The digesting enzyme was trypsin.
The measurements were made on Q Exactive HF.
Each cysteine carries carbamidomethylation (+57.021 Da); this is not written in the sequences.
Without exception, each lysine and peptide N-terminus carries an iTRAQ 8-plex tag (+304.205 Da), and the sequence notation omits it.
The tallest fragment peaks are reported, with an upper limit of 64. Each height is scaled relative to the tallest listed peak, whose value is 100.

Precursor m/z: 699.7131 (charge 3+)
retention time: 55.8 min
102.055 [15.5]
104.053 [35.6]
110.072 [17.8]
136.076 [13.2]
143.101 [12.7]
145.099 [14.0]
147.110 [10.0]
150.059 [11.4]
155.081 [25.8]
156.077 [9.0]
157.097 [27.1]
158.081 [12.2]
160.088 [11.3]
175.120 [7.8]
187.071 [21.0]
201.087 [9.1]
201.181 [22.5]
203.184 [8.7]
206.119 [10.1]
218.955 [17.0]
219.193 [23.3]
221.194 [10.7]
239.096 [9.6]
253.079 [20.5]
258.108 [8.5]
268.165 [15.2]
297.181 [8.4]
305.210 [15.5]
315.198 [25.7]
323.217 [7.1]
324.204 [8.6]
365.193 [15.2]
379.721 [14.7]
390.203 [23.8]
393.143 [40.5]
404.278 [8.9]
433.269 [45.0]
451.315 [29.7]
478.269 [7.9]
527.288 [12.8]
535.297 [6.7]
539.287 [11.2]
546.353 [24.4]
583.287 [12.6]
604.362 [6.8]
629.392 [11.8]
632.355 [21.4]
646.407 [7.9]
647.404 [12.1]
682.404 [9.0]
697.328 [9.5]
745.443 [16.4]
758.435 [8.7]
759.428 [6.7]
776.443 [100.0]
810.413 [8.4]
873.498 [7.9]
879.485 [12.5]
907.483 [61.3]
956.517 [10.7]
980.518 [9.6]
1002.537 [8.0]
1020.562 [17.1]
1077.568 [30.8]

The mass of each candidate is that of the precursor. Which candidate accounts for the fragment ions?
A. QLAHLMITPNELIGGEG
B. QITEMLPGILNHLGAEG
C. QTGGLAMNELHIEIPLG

QITEMLPGILNHLGAEG, listed as B. Matched b and y ion counts: 2 for A, 12 for B and 3 for C.

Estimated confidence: firm
Fragment ions: 776.443 (b4); 907.483 (b5); 433.269 (b1); 104.053 (imm M); 1077.568 (y11); 155.081 (internal PG); 546.353 (b2); 632.355 (internal PGILNH); 187.071 (y2-H2O); 110.072 (imm H); 1020.562 (b6); 102.055 (imm E); 305.210 (cleaved tag); 268.165 (internal LPG); 365.193 (internal LNH); 583.287 (y6); 879.485 (a5); 647.404 (b3); 629.392 (b3-H2O); 539.287 (y11 2+); 980.518 (y10); 697.328 (y7); 201.087 (internal AE); 758.435 (b4-H2O); 258.108 (y3-H2O); 810.413 (y8); 1002.537 (b16-H2O 2+); 759.428 (b4-NH3)